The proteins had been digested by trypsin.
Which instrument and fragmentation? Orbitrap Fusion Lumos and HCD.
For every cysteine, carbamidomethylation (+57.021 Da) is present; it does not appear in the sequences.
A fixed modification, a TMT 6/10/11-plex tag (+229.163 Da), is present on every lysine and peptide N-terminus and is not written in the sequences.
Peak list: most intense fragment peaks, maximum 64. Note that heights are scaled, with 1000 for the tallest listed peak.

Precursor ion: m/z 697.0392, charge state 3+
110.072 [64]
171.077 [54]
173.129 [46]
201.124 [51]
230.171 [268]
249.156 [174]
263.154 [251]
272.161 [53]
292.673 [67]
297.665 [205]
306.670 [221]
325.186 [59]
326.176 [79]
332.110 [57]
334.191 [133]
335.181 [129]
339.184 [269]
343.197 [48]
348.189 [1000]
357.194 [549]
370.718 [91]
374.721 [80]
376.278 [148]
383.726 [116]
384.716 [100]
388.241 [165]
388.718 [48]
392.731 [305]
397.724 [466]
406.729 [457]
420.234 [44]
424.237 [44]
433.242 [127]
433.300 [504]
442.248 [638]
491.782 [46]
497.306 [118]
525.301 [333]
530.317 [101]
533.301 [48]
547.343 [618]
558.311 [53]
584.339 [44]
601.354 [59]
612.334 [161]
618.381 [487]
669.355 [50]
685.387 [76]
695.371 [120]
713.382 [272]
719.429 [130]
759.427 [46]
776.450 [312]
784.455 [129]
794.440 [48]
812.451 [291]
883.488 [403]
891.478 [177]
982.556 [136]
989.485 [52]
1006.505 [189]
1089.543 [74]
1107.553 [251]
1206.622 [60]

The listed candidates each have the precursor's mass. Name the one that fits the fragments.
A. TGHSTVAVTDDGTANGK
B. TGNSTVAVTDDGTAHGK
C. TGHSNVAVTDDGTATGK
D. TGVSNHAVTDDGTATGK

A (TGHSTVAVTDDGTANGK). b and y ions matched: 23 for A, 3 for B, 7 for C and 3 for D.

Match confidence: secure
Ion assignments:
110.072,imm(H)
173.129,internal TV-CO
201.124,internal TV
230.171,whole tag
263.154,b3++
272.161,internal TVA
297.665,b4-H2O++
306.670,b4++
332.110,internal TDD
348.189,b5-H2O++
357.194,b5++
376.278,y1
388.241,b2
397.724,b6-H2O++
406.729,b6++
433.242,b7-H2O++
433.300,y2
442.248,b7++
491.782,b8++
497.306,a3
525.301,b3
530.317,y3-NH3
533.301,b9-H2O++
547.343,y3
584.339,a4
601.354,y4-NH3
612.334,b4
618.381,y4
685.387,a5
695.371,b5-H2O
713.382,b5
719.429,y5
759.427,y6-NH3
776.450,y6
784.455,a6
794.440,b6-H2O
812.451,b6
883.488,b7
891.478,y7
982.556,b8
989.485,y8-NH3
1006.505,y8
1089.543,y9-H2O
1107.553,y9
1206.622,y10